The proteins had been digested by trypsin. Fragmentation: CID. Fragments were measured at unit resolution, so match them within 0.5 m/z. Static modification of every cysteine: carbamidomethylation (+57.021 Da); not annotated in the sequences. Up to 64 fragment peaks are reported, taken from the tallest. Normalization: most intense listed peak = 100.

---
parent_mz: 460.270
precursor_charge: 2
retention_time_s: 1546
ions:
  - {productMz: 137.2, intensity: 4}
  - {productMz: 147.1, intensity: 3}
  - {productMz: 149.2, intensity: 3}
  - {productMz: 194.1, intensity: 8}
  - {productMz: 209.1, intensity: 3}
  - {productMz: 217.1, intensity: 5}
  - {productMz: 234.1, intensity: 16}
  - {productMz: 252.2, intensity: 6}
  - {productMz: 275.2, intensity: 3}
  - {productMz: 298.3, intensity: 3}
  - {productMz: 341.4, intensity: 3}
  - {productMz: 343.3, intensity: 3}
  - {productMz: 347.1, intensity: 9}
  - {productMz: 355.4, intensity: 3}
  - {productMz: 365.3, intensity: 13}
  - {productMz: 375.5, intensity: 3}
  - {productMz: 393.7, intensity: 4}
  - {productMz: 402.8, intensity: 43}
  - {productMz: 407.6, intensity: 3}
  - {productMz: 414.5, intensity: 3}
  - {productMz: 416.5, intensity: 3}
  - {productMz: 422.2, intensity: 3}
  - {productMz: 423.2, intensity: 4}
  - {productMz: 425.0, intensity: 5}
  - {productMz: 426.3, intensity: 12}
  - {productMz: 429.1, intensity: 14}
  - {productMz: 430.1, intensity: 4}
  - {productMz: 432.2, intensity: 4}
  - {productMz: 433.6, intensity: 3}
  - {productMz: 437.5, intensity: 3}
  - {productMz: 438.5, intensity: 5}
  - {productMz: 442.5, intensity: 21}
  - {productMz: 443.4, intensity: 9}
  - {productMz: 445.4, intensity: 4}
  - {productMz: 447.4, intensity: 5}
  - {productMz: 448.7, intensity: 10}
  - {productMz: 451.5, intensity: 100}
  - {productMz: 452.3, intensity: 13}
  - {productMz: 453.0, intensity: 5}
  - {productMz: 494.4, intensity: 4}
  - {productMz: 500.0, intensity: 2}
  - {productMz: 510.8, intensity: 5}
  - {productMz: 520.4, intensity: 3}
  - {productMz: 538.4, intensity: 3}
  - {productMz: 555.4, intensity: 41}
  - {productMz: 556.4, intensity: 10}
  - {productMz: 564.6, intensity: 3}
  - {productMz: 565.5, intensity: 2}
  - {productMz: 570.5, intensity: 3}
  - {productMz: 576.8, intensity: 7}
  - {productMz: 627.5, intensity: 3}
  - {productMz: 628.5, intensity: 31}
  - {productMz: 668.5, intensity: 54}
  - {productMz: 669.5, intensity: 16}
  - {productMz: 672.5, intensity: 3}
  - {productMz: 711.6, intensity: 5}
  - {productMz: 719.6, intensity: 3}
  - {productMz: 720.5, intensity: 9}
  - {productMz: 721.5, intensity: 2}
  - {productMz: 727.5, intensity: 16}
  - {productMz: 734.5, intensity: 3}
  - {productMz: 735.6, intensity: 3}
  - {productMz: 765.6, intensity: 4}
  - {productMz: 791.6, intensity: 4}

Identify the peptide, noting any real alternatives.
* DK(+8)IEQLR(+10)	0.98

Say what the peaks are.
451.5 -> precursor-H2O++; 668.5 -> y5+; 402.8 -> y6++; 555.4 -> y4+; 669.5 -> y5+ M+1; 234.1 -> b2-H2O+; 365.3 -> b3+; 426.3 -> y3+; 556.4 -> y4+ M+1; 347.1 -> b3-H2O+; 252.2 -> b2+; 494.4 -> b4+; 298.3 -> y2+; 538.4 -> y4-NH3+

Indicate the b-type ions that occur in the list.
b2, b3 and b4.

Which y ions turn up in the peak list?
y2, y3, y4, y5 and y6.